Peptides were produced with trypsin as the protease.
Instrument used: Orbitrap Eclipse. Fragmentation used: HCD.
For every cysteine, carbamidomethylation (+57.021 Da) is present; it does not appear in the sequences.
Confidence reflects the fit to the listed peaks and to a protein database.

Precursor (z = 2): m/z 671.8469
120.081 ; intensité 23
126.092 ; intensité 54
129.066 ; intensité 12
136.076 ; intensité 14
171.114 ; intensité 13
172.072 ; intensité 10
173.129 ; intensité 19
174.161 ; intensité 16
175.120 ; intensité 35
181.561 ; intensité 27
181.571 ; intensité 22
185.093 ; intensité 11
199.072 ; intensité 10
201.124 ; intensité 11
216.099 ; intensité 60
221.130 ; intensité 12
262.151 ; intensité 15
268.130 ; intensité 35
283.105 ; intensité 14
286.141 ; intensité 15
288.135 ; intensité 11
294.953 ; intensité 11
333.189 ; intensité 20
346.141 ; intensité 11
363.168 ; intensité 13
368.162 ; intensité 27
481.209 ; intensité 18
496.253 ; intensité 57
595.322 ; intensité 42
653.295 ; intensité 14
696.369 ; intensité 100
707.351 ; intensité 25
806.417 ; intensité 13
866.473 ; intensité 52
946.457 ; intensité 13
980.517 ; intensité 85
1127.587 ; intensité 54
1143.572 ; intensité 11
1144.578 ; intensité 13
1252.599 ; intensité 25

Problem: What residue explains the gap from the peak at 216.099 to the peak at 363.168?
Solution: For a gap of 147.069, the match is phenylalanine (F), with residue mass 147.068.

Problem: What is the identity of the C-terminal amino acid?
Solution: It is arginine (R).

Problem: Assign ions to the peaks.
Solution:
175.12 y1
262.15 y2
333.19 y3
496.25 y4
595.32 y5
696.37 y6
866.47 y7
980.52 y8
1127.59 y9
216.10 b2
363.17 b3
199.07 b2-NH3
346.14 b3-NH3
173.13 int. TV-CO
201.12 int. TV
120.08 immonium F
126.09 immonium K(ac)-NH3
136.08 immonium Y

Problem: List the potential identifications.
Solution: TNFNK[Acetyl]TVYASR
Estimated confidence: 99%

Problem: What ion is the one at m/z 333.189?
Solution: It is y3 at m/z 333.189: the last 3 residues (ASR), charge 1+.

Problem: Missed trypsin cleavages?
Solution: Zero missed sites.

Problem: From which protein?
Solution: Nonsense-mediated decay protein 4 (NMD4, Q12129), residues 200 to 210.